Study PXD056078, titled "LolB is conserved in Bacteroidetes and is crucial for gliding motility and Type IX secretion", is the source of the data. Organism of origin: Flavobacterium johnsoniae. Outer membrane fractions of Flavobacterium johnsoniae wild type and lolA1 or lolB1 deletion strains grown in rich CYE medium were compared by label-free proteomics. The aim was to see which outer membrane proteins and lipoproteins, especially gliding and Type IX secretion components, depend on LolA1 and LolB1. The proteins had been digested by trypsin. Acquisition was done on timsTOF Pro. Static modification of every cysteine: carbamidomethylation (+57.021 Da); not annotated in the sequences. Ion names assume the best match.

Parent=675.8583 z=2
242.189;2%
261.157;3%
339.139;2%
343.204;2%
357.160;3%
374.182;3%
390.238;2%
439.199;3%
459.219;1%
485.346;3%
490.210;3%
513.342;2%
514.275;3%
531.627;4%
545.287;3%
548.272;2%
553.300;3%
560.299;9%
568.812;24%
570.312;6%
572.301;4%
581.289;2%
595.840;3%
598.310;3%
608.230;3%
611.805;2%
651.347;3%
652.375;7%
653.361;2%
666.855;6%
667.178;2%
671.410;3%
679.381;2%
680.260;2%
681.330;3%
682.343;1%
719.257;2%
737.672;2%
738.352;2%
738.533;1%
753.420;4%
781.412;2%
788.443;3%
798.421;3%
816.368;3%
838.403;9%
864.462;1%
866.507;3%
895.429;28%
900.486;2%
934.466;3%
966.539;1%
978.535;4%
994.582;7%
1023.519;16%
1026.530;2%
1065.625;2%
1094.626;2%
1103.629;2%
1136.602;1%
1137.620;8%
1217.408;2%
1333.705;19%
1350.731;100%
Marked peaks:
b3	357.160
y3	390.238
b9++	545.287
y4	553.300
a5	570.312
b5-NH3	581.289
y10++	595.840
b5	598.310
y5	652.375
parent-H2O++	666.855
b6-H2O	681.330
y6	753.420
b7	798.421
y7	866.507
y8	994.582
Sequences that fit:
- CPVQITVYKDK, probability 0.90
Share of listed intensity explained: 16%
Bond coverage: 8 of 10
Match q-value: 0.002
Taxon: Flavobacterium johnsoniae
Observed mass: 1349.702 Da